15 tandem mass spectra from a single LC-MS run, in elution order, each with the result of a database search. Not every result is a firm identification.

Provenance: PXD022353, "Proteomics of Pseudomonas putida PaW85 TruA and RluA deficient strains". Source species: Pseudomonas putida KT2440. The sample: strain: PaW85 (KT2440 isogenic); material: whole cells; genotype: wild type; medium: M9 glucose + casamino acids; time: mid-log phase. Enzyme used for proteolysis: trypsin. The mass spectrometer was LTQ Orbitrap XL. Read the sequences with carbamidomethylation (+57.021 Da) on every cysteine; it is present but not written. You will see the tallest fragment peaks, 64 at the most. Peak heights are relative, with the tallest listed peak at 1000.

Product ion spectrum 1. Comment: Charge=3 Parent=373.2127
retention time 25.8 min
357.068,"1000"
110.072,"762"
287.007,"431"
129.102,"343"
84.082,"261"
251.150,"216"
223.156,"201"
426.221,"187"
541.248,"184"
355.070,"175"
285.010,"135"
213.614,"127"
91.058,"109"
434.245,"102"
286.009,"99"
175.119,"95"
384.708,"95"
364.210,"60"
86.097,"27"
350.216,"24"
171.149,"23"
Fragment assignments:
175.119 → y1 +R
426.221 → y3 +HN
213.614 → y3^2+
541.248 → y4 +D
384.708 → y6^2+ +VK
434.245 → y7^2+ +V
251.150 → b2 +HL
350.216 → b3 +V
223.156 → a2
84.082 → imm. K-NH3
86.097 → imm. L/I
110.072 → imm. H
ID: HLVVKDHNR (confident, 99%)
Source protein: Acetyltransferase, GNAT family (PP_5345, Q88C38) | Observed mass: 1116.616 Da

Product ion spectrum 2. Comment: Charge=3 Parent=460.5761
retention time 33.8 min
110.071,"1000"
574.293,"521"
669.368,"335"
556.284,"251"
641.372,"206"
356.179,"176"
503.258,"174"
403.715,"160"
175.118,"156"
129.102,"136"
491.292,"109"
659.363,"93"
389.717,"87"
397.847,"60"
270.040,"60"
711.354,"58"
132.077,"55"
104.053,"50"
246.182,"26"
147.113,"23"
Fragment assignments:
175.118 → y1 +R
503.258 → y4 +QAE
574.293 → y5 +A
711.354 → y6 +H
356.179 → y6^2+
556.284 → b5
669.368 → b6 +I
403.715 → b7^2+ +H
641.372 → a6
110.071 → imm. H
ID: GRVENIHAQAER (probable, 90%)
Source protein: Methyl-accepting chemotaxis transducer (PP_4888, Q88DD9) | Observed mass: 1378.706 Da

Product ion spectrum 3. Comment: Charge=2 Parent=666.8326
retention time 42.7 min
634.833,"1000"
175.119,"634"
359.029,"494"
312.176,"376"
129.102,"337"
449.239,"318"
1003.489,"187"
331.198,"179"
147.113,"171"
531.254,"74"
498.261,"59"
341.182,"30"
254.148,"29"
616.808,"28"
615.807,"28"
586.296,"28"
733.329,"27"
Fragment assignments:
175.119 → y1 +R
312.176 → y2 +H
449.239 → y3 +H
586.296 → y4 +H
733.329 → y5 +M[Oxidation]
531.254 → y8^2+ +SLQ
254.148 → b3-H2O
341.182 → b4-H2O
1003.489 → b9-H2O
634.833 → p-CH4SO^2+
ID: ASLSLQM[Oxidation]HHHR (confident, 99%)
Observed mass: 1331.651 Da

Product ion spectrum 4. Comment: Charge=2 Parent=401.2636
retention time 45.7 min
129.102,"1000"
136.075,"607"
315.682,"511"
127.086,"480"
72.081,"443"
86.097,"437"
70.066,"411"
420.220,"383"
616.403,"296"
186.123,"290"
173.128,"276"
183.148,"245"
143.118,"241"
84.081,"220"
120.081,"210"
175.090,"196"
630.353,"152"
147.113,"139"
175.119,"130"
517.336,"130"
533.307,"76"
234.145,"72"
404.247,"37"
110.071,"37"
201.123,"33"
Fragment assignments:
147.113 → y1 +K
234.145 → y2 +S
404.247 → y4 +GL
517.336 → y5 +L
616.403 → y6 +V
186.123 → b2 +GK
129.102 → y1-H2O
72.081 → imm. V
84.081 → imm. K-NH3
86.097 → imm. L/I
ID: GKVLGLSK (possible, 50%) / GKVIGLSK (possible, 50%)
The sequence fits with Ile and with Leu.
Observed mass: 800.513 Da

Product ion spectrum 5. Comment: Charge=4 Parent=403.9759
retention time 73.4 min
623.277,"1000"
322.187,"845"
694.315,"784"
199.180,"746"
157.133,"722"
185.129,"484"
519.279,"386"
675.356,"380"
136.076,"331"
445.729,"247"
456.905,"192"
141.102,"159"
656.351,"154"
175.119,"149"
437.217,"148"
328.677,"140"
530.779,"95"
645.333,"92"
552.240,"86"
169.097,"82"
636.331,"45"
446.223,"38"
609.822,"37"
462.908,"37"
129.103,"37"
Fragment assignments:
519.279 → y4
656.351 → y5 +H
328.677 → y5^2+
445.729 → y7^2+ +AY
530.779 → y9^2+ +GL
609.822 → y11^2+ +GT
645.333 → y12^2+ +A
462.908 → y13^3+ +P
129.103 → y1-H2O
437.217 → y7-NH3^2+
636.331 → y12-H2O^2+
199.180 → a2
136.076 → imm. Y
ID: LIPAGTGLAYHSERK (confident, 99%)
Source protein: DNA-directed RNA polymerase subunit beta' (rpoC, Q88QP1) | Observed mass: 1611.874 Da

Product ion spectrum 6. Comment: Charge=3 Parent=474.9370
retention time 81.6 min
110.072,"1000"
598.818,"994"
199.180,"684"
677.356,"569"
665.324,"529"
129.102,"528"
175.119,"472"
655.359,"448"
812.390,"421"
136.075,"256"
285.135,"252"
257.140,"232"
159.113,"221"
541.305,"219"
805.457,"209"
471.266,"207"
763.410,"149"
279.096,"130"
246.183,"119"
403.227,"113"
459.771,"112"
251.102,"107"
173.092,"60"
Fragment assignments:
175.119 → y1 +R
677.356 → y6
805.457 → y7 +K
403.227 → y7^2+
459.771 → y8^2+ +L
541.305 → y9^2+ +Y
598.818 → y10^2+ +D
655.359 → y11^2+ +L
199.180 → a2
251.102 → int DY-CO
279.096 → int DY
136.075 → imm. Y
ID: LLDYLKGKDTTR (confident, 99%)
Source protein: Small ribosomal subunit protein uS15 (rpsO, Q88DV9) | Observed mass: 1421.789 Da

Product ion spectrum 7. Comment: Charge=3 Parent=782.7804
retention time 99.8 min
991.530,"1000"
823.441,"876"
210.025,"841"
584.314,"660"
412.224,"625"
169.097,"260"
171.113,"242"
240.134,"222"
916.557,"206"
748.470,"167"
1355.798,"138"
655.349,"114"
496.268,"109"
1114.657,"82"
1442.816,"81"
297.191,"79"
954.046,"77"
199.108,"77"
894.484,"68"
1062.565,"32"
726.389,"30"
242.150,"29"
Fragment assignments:
584.314 → y6
655.349 → y7 +A
726.389 → y8 +A
823.441 → y9 +P
412.224 → y9^2+
894.484 → y10 +A
991.530 → y11 +P
496.268 → y11^2+
1062.565 → y12 +A
1442.816 → y16
954.046 → y21^2+
171.113 → b2 +VA
242.150 → b3 +A
1114.657 → b12
1355.798 → b15 +VAA
169.097 → int AP
199.108 → int PT
240.134 → int AAP
297.191 → int PAK
ID: VAAPTPAPAKPLVAAPAPAAPAPSGR (probable, 90%)
Source protein: Response regulator (PP_5324, Q88C59) | Observed mass: 2345.319 Da

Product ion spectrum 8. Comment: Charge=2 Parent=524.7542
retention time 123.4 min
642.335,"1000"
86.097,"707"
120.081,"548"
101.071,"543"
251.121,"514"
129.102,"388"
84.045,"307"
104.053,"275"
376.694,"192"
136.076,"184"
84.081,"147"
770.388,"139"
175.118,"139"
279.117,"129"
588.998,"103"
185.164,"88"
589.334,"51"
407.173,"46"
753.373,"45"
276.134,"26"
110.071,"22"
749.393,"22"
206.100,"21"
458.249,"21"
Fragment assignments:
175.118 → y1 +R
458.249 → y3 +PW
642.335 → y5 +PS
770.388 → y6 +Q
279.117 → b2 +MF
407.173 → b3 +Q
753.373 → y6-NH3
376.694 → y6-H2O^2+
251.121 → a2
276.134 → int FQ
84.045 → imm. Q-NH3
101.071 → imm. Q
104.053 → imm. M
120.081 → imm. F
ID: MFQPSPWR (confident, 98%)
Source protein: Probable cysteine desulfurase (csdA, Q9Z408) | Observed mass: 1047.494 Da

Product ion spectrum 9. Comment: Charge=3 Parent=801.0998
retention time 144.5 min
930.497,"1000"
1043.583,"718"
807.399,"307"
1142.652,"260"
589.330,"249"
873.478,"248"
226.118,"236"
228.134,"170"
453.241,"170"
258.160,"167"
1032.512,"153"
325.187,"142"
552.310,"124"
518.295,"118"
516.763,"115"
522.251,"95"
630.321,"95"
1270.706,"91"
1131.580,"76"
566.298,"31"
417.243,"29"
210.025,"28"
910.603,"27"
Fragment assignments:
417.243 → y5
518.295 → y6 +T
589.330 → y7 +A
873.478 → y10 +GNI
930.497 → y11 +G
1043.583 → y12 +I
1142.652 → y13 +V
1270.706 → y14 +Q
807.399 → b6
1032.512 → b8 +PQ
516.763 → b8^2+
1131.580 → b9 +V
566.298 → b9^2+
630.321 → b10^2+ +Q
258.160 → a2
226.118 → int PQ
228.134 → int QV
325.187 → int PQV
453.241 → int PQVQ
522.251 → int KETY
552.310 → int PQVQV
ID: WVKETYPQVQVIGGNIATGAAAK (probable, 90%)
Source protein: Inosine-5'-monophosphate dehydrogenase (guaB, Q88P22) | Observed mass: 2400.278 Da

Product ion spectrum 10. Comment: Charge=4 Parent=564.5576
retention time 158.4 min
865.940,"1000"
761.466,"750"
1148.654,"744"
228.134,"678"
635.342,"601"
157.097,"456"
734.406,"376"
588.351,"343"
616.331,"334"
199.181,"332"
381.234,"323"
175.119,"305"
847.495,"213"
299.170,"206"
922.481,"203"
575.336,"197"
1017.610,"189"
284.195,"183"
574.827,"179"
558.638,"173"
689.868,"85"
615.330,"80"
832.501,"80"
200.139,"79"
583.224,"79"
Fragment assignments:
175.119 → y1 +R
588.351 → y5
1148.654 → y10
574.827 → y10^2+
865.940 → y15^2+
922.481 → y16^2+ +I
615.330 → y16^3+
157.097 → b2 +GV
228.134 → b3 +A
299.170 → b4 +A
200.139 → a3
284.195 → int IIG
ID: GVAAIIGCDIHPLHNVSVLNR (probable, 85%) / GVAALIGCDIHPLHNVSVLNR (unlikely, 5%)
The sequence fits with Ile and with Leu.
Source protein: Maleylacetoacetate isomerase (hmgC, Q88E49) | Observed mass: 2254.201 Da

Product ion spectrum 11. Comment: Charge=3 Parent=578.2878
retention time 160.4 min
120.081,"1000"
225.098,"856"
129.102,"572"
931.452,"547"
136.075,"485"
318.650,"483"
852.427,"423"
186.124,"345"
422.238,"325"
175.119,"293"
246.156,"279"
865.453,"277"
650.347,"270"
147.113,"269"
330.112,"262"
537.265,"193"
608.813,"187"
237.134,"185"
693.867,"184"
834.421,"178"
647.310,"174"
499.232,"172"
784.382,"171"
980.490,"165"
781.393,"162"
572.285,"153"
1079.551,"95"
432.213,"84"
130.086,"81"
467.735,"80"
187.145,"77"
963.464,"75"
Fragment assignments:
147.113 → y1 +K
422.238 → y3 +FQ
537.265 → y4 +D
650.347 → y5 +L
781.393 → y6 +M
852.427 → y7 +A
980.490 → y8 +Q
1079.551 → y9 +V
608.813 → y10^2+ +H
693.867 → y12^2+ +AV
129.102 → y1-H2O
130.086 → y1-NH3
834.421 → y7-H2O
963.464 → y8-NH3
330.112 → b3-NH3
499.232 → b5-H2O
318.650 → b6-H2O^2+
432.213 → b8-H2O^2+
467.735 → b9-H2O^2+
647.310 → b12-H2O^2+
572.285 → p-H2O^3+
237.134 → int VH
120.081 → imm. F
ID: QSMAVHVQAMLDFQK (confident, 99%)
Source protein: Urocanate hydratase (hutU, Q88CZ6) | Observed mass: 1731.842 Da

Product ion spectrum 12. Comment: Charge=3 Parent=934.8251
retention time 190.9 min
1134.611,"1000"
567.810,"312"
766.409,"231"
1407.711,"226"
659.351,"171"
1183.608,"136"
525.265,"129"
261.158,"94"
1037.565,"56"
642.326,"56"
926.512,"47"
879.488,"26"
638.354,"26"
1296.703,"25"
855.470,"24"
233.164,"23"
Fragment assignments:
766.409 → y7
879.488 → y8 +L
1037.565 → y10 +GT
1134.611 → y11 +P
567.810 → y11^2+
1407.711 → y14 +GSE
261.158 → b2 +LF
659.351 → b6
855.470 → b8 +PV
926.512 → b9 +A
1183.608 → b11 +EQ
1296.703 → b12 +L
642.326 → b6-NH3
233.164 → a2
525.265 → int PVAEQ
638.354 → int PVAEQL
ID: LFVNGQPVAEQLVGSEPGTLGSAQLYK (probable, 90%)
Source protein: Signal peptidase I (lepB, Q88MY6) | Observed mass: 2801.453 Da

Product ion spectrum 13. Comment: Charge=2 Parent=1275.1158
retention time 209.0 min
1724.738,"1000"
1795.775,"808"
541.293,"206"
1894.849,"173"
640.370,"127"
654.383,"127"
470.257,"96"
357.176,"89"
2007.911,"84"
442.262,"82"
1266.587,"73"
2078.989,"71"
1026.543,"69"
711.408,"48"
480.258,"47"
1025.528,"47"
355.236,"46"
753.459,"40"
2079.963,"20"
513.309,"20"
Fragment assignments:
480.258 → y4
1266.587 → y11
1724.738 → y15
1795.775 → y16 +A
1894.849 → y17 +V
2007.911 → y18 +L
2078.989 → y19 +A
357.176 → b4
470.257 → b5 +I
541.293 → b6 +A
654.383 → b7 +L
753.459 → b8 +V
442.262 → a5
355.236 → int GIAL
ID: LADGIALVAPMDDEQGEETIFSAR with an M+1 precursor (probable, 90%)
Observed mass: 2548.217 Da (M+1 peak)

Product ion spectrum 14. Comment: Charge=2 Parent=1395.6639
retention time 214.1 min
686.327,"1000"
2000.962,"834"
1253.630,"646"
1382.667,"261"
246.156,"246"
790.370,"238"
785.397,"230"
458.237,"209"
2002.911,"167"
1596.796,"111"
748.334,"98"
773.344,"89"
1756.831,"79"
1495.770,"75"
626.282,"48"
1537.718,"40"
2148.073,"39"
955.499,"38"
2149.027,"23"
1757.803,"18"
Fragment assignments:
246.156 → y2 +AR
458.237 → y4 +PD
686.327 → y6 +PM
785.397 → y7 +V
955.499 → y9 +GI
1253.630 → y12 +PNS
1382.667 → y13 +E
1495.770 → y14 +I
1596.796 → y15 +T
1756.831 → y16 +C
2000.962 → y18 +PF
790.370 → b8
1537.718 → b14
626.282 → b7-NH3
773.344 → b8-NH3
748.334 → int PFCTIE
ID: SGIAAENFPFCTIEPNSGIVPMPDAR (probable, 90%)
Source protein: Ribosome-binding ATPase YchF (ychF, Q88PX9) | Observed mass: 2789.313 Da

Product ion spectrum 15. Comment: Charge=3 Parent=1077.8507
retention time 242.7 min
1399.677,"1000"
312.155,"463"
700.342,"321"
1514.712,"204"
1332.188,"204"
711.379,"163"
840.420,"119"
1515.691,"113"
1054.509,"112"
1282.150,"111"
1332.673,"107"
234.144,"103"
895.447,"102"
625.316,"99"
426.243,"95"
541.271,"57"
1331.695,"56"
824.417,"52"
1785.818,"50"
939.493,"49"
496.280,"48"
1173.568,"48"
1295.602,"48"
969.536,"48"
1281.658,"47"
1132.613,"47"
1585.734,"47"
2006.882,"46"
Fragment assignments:
426.243 → y4
541.271 → y5 +D
711.379 → y7 +GI
840.420 → y8 +E
939.493 → y9 +V
1054.509 → y10 +D
1399.677 → y13 +PTF
700.342 → y13^2+
1514.712 → y14 +D
1585.734 → y15 +A
1785.818 → y17 +AE
312.155 → int PDV
625.316 → int PDVLAE
ID: AFPDVLAEAQALGYAEADPTFDVEGIDAAHK (probable, 90%)
Source protein: Homoserine dehydrogenase (hom, Q88MU8) | Observed mass: 3230.530 Da